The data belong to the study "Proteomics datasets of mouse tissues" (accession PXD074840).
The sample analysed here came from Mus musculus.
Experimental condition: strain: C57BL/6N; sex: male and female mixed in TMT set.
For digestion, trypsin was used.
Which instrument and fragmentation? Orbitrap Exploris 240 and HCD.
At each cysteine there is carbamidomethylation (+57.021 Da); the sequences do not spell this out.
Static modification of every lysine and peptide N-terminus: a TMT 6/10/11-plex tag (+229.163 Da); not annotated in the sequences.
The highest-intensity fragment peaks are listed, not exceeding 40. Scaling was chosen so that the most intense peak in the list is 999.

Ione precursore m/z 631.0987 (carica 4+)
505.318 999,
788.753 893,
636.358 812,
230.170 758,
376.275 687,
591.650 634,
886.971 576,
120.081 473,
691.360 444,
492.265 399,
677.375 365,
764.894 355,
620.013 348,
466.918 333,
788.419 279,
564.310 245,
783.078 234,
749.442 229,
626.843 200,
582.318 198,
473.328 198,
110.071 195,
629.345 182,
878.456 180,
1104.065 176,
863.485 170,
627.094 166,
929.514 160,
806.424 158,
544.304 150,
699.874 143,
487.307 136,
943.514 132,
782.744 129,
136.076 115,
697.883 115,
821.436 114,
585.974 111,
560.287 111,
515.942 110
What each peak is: 120.081 [imm F], 136.076 [imm Y], 230.170 [intact tag], 376.275 [y1], 466.918 [b7+++], 487.307 [y2-H2O], 492.265 [b2], 505.318 [y2], 515.942 [b8+++], 564.310 [b5++], 591.650 [b10+++], 626.843 [parent-NH3++++], 627.094 [parent-NH3++++ iso1], 629.345 [b11+++], 636.358 [y3], 677.375 [y12+++], 691.360 [b7-NH3++], 697.883 [y9++], 699.874 [b7++], 749.442 [y4], 764.894 [b8-NH3++], 821.436 [b9-NH3++], 863.485 [y5], 878.456 [b10-NH3++], 886.971 [b10++], 943.514 [b11++]
Sequence: FDYKDRDFLNLMEK
ID confidence: 99%
Other contenders: nothing close
Mods: only the fixed ones; Formula: C107[13C]12H184N23[15N]3O31S; Calculated mass: 2520.3655 Da; Precursor mass error: +0.1 ppm; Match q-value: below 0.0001; Neutral mass: 2520.366 Da; Stretches of unproven order: F1-D2, Y3-D5, R6-D7